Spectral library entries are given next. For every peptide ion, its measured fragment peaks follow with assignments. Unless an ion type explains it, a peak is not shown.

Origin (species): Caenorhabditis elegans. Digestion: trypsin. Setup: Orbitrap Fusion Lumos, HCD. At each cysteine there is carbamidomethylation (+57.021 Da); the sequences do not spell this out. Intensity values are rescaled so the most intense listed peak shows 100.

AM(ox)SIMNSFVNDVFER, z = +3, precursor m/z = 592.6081
[120.081, 55] (immonium F)
[173.129, 12] (internal-SI-CO)
[175.119, 27] (y1+)
[201.124, 9] (internal-SI)
[219.081, 8] (b2+)
[230.079, 7] (internal-ND)
[288.102, 9] (b3-H2O+)
[304.165, 12] (y2+)
[329.148, 9] (internal-VND)
[401.188, 11] (b4-H2O+)
[451.231, 31] (y3+)
[550.301, 38] (y4+)
[664.281, 11] (b6+)
[665.323, 28] (y5+)
[733.309, 14] (b7-H2O+)
[751.322, 20] (b7+)
[762.347, 10] (y6-NH3+)
[779.372, 100] (y6+)
[861.409, 11] (y7-NH3+)
[878.436, 52] (y7+)
[1025.494, 9] (y8+)
Confidence: 0.99

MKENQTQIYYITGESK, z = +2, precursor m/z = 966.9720
[129.103, 58] (y1-H2O+)
[136.076, 15] (immonium Y)
[147.114, 17] (y1+)
[216.136, 19] (y2-H2O+)
[234.147, 71] (y2+)
[260.145, 21] (b2+)
[420.211, 48] (y4+)
[521.262, 100] (y5+)
[634.346, 44] (y6+)
[797.404, 52] (y7+)
[960.473, 72] (y8+)
[1073.554, 28] (y9+)
[1201.621, 30] (y10+)
[1412.705, 23] (b11+)
Confidence: 0.99